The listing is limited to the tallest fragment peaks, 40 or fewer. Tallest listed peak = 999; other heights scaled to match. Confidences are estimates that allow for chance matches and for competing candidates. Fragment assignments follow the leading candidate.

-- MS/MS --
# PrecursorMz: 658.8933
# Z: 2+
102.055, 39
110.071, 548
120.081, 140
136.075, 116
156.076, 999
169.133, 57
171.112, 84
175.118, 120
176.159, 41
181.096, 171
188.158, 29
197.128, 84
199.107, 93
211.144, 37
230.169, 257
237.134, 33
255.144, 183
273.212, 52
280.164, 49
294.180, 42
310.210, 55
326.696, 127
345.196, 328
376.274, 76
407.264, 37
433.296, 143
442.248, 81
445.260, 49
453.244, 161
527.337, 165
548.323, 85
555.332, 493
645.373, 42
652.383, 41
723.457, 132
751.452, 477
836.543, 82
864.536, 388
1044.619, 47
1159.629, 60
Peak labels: 110.071 -> imm H | 156.076 -> y1+ | 169.133 -> internal-PV-CO | 171.112 -> internal-PT-CO | 181.096 -> internal-PT-H2O | 197.128 -> internal-PV | 199.107 -> internal-PT | 211.144 -> internal-PI | 230.169 -> whole tag | 237.134 -> y2-H2O+ | 255.144 -> y2+ | 310.210 -> internal-IPV | 345.196 -> b1+ | 407.264 -> internal-PIPV | 442.248 -> b2+ | 453.244 -> y4+ | 527.337 -> a3+ | 555.332 -> b3+ | 652.383 -> b4+ | 723.457 -> a5+ | 751.452 -> b5+ | 836.543 -> a6+ | 864.536 -> b6+ | 1044.619 -> b8-H2O+
Putative peptide: [TMT6plex]-DPIPVLPTVH
Probability: 99%
Competing matches: none found
Modified residues: a TMT 6/10/11-plex tag on the N-terminus; Error: +1.3 ppm; Backbone bonds with an ion: 8 of 9; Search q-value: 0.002; From protein: succinate dehydrogenase (NEMVEDRAFT_v1g113343, A7SCJ3); Measured neutral mass: 1315.772 Da; Stretches of unproven order: P7-T8

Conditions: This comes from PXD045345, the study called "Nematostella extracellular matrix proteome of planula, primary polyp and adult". The sample was prepared from Nematostella vectensis. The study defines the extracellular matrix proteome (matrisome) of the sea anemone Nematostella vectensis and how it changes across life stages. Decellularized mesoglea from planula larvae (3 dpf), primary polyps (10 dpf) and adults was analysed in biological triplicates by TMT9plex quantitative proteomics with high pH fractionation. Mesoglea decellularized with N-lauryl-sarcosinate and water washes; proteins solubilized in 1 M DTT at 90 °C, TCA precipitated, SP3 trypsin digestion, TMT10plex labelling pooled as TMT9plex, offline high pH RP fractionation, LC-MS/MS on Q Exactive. Conditions of this sample: material: decellularized mesoglea (extracellular matrix). Proteolysis: trypsin. Run on Q Exactive.